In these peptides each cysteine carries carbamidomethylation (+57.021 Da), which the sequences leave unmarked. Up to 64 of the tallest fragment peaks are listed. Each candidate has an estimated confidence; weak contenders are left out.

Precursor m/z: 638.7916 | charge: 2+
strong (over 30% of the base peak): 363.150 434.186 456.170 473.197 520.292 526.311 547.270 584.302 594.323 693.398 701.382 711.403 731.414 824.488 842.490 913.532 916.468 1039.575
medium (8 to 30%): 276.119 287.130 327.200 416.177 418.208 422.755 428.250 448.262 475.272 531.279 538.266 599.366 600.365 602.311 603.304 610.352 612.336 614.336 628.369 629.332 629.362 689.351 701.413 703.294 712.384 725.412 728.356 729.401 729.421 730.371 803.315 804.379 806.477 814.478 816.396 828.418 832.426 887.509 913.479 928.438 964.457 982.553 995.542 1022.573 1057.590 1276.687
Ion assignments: 473.20 y4; 803.32 y7; 327.20 b3; 689.35 b6; 804.38 b7; 456.17 y4-NH3
Call: NVIFNTDPQND
Confidence: fair, 65%
Next best: anything else [speculative, 35%]
Observed mass: 1275.569 Da

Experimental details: Species: Caulobacter vibrioides NA1000. Periplasmic/OM extraction with Zwittergent, FASP digestion with trypsin or trypsin/Glu-C, nanoElute C18 column, timsTOF Pro PASEF, Mascot search. Sample details: strain: NA1000; medium: PYE. Proteins were subjected to digestion with trypsin. The experiment used timsTOF Pro as its mass spectrometer.